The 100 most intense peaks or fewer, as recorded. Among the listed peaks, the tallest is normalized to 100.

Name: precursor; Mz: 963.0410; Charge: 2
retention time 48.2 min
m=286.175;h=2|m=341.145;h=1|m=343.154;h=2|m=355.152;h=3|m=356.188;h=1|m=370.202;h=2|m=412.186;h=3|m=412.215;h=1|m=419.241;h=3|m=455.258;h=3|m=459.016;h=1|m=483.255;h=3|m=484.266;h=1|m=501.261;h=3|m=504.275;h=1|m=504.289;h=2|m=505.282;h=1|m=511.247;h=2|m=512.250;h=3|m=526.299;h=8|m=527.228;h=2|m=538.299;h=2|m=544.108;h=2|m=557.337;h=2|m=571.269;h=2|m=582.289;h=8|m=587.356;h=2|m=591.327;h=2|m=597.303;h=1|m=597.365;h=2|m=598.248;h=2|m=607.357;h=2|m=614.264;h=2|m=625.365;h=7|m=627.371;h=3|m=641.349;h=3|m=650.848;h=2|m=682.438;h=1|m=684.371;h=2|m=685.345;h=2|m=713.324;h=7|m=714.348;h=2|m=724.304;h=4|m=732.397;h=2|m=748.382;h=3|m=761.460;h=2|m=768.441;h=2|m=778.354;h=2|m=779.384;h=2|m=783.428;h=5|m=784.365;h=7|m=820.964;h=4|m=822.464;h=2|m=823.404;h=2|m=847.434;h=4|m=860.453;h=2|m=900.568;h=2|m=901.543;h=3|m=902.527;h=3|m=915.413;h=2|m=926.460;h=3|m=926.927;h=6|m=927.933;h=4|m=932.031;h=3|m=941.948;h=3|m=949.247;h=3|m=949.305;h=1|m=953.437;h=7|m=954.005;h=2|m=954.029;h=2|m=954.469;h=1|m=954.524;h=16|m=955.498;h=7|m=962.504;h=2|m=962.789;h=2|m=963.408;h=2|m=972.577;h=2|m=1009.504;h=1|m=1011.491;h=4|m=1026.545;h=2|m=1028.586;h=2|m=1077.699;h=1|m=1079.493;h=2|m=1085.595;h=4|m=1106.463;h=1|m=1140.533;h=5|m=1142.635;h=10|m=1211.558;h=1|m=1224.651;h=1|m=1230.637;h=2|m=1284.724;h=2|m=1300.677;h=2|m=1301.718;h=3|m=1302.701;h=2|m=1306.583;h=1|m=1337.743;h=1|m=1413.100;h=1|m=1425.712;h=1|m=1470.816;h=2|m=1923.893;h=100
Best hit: GQVVAAVGTGGGAPVLATMLR
Confidence in the match: probable
Modified residues: none
Share of listed intensity explained: 20%
Backbone bonds with an ion: 9 of 20
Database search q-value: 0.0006
Protein match: precorrin-2 dehydrogenase (CCNA_00024, A0A0H3C2J6)
Organism: Caulobacter vibrioides
Precursor neutral mass: 1924.067 Da
Order taken from the database: G1-V3, V4-A5, G8-T9, G12-L16, A17-T18, M19-R21
Fragment matches:
- prec-17^2, 954.524
- y12, 1142.635
- b6, 526.299
- b7, 625.365
- b9, 783.428
- y18^2, 820.964
- y11, 1085.595
- y3, 419.241
- b5, 455.258
- y5, 591.327
- prec-18^2, 954.029
- b7-18, 607.357
- y10, 1028.586
- y16, 1470.816
- a7, 597.365
- y14^2, 650.848
- y14, 1300.677
Probably co-isolated: APDAGVAMAMYNLDESIR/2 at m/z 962.45, with y4 504.275, b6 511.247, b7 582.289, b8 713.324, b9 784.365, y9 1140.533

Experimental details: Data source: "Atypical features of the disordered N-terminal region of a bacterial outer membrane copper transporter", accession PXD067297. Organism of origin: Caulobacter vibrioides NA1000. Conditions of this sample: strain: NA1000; medium: PYE. The peptides come from proteins digested with trypsin. The instrument in this experiment was timsTOF Pro.